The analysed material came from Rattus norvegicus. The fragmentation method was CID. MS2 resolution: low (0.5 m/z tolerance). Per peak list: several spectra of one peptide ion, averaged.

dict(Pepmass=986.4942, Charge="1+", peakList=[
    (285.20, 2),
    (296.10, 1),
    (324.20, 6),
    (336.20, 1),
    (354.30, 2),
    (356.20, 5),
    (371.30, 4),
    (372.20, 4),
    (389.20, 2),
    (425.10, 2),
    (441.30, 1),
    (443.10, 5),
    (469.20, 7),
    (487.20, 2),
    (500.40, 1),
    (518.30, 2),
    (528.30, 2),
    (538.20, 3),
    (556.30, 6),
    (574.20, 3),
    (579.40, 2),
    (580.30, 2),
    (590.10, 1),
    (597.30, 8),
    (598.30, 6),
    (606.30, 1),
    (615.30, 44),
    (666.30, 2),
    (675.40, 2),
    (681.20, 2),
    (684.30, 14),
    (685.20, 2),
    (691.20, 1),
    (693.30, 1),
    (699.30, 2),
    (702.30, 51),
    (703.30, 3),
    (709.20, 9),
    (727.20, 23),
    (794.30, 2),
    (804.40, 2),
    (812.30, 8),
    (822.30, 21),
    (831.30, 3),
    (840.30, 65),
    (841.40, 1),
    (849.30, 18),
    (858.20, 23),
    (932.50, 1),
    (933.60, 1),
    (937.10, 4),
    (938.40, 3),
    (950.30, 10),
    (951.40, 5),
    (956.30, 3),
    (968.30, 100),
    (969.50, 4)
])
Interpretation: HFSPEELK
Est. probability: 0.99
Share of listed intensity explained: 72%; Protein: Alpha-crystallin B chain (Cryab, P23928); Organism: Rattus norvegicus; Residues the ladder does not order: P4-E6
Fragment ions: 597.30 -> y(5)-H2O, 615.30 -> y(5), 684.30 -> y(6)-H2O, 685.20 -> y(6)-H2O+i, 702.30 -> y(6), 703.30 -> y(6)+i, 709.20 -> b(6)-H2O, 727.20 -> b(6), 812.30 -> a(7), 822.30 -> b(7)-H2O, 840.30 -> b(7), 841.40 -> b(7)+i, 849.30 -> y(7), 968.30 -> precursor-H2O